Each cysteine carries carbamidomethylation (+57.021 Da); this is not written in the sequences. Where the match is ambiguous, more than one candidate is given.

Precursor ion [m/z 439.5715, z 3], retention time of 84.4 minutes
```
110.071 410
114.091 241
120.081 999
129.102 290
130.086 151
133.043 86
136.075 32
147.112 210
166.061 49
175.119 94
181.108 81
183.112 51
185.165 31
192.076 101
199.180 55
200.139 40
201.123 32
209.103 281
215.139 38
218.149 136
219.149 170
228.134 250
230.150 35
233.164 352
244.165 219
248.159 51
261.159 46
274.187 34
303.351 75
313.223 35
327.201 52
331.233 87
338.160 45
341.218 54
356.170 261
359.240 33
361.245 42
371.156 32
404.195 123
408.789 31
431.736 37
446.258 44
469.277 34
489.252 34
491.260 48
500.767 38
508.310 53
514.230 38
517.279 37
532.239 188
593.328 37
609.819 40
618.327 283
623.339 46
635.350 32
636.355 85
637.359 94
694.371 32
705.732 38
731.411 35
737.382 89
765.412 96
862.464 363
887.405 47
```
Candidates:
- VFAHPATFDIAK (almost certain)
Calculated mass: 1315.6925 Da
Cleavages seen: 8 of 11
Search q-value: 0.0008
Source protein: RNA-metabolising metallo-beta-lactamase (NAMH_0765, B9L960)
Location: 84-95
Neutral mass: 1315.693 Da
Peaks accounted for:
m/z 147.112: y1
m/z 218.149: y2
m/z 331.233: y3
m/z 446.258: y4
m/z 593.328: y5
m/z 694.371: y6
m/z 765.412: y7
m/z 862.464: y8
m/z 431.736: y8^2+
m/z 129.102: y1-18
m/z 130.086: y1-17
m/z 200.139: y2-18
m/z 201.123: y2-17
m/z 313.223: y3-18
m/z 491.260: y9-18^2+
m/z 219.149: a2
m/z 356.170: internal-FAH
m/z 532.239: internal-PATFD
m/z 110.071: immonium H
m/z 120.081: immonium F

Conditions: Derived from Nautilia sp. PV-1. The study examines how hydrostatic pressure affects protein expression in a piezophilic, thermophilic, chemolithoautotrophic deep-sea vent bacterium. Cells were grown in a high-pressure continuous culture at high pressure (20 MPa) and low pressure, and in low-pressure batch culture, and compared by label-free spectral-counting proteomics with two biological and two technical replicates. Experimental condition: strain: PV-1; material: cells; genome: NZ_CP026530. The proteins were cleaved with trypsin. Instrument for these spectra: Q Exactive HF.